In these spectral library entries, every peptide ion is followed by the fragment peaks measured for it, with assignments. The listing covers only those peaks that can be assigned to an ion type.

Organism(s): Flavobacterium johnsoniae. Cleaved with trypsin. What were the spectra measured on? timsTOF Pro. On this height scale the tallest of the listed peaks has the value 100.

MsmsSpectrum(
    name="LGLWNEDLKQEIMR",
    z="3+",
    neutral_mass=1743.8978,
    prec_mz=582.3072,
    mz=[329.6704, 419.2353, 459.2586, 516.7818, 517.2787, 525.6061, 572.2946, 576.6365, 629.8120, 638.3262, 659.3111, 676.3463, 828.3839, 1032.5542, 1161.5919, 1444.6893, 1461.7145, 1574.7969, 1631.8145],
    intensity=[5, 3, 6, 4, 5, 6, 3, 4, 3, 39, 3, 10, 3, 3, 21, 21, 100, 25, 43],
    annotation=["y5-H2O^2", "y3", "y7^2", "y8^2", "y8^2 isotope", "y12^3", "y9-H2O^2", "parent-NH3^3", "y10-NH3^2", "y10^2", "y5-NH3", "y5", "b7", "y8", "y9", "y11-NH3", "y11", "y12", "y13"]
)
Confidence in the match: 0.99

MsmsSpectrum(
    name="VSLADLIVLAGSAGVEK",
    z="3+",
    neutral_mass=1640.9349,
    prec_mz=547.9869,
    mz=[286.1402, 300.1540, 350.6816, 375.2226, 432.2447, 441.2731, 486.2632, 503.2821, 571.3464, 572.3136, 581.3307, 590.3165, 599.3364, 647.3361, 694.4156, 712.4235, 718.3704, 783.4926, 811.4971, 831.4619, 912.5090, 930.5294],
    intensity=[4, 11, 8, 5, 16, 6, 5, 8, 8, 4, 38, 38, 38, 39, 4, 33, 100, 7, 17, 42, 6, 8],
    annotation=["GVE internal", "LAD internal", "y8-H2O^2", "y3", "y4", "DLIV internal", "b5", "y5", "a6", "y6-H2O", "b6-H2O", "y6", "b6", "y7", "b7-H2O", "b7", "y8", "a8", "b8", "y9", "y10-H2O", "y10"]
)
Confidence in the match: 0.99

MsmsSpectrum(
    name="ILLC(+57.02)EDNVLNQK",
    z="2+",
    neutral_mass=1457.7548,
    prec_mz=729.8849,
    mz=[258.1447, 389.2117, 485.2720, 502.2964, 516.2456, 601.3638, 607.7973, 744.3595, 830.4487, 1102.5035, 1119.5217, 1232.5935, 1458.7665],
    intensity=[36, 94, 30, 52, 21, 53, 33, 27, 90, 64, 100, 67, 64],
    annotation=["y2-NH3", "y3", "y4-NH3", "y4", "LLC(+57.02)E internal", "y5", "y10-H2O^2", "b6", "y7", "y9-NH3", "y9", "y10", "parent"]
)
Confidence in the match: 0.99

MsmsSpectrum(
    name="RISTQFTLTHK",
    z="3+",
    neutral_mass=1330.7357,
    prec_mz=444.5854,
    mz=[239.1124, 266.1579, 270.1928, 284.1688, 340.1927, 385.2181, 430.2743, 440.2612, 453.2417, 458.2710, 480.2939, 498.3015, 558.3343, 568.3221, 581.3353, 586.3284, 599.3477, 733.4005, 746.4177, 857.4536],
    intensity=[26, 9, 13, 47, 7, 26, 17, 57, 8, 62, 16, 42, 28, 10, 26, 100, 55, 31, 69, 23],
    annotation=["TH internal", "y2-H2O", "b2", "y2", "b3-NH3", "y3", "a4", "b4-H2O", "TLTH internal", "b4", "y4-H2O", "y4", "a5", "b5-H2O", "y5-H2O", "b5", "y5", "b6", "y6", "y7-NH3"]
)
Confidence in the match: 0.99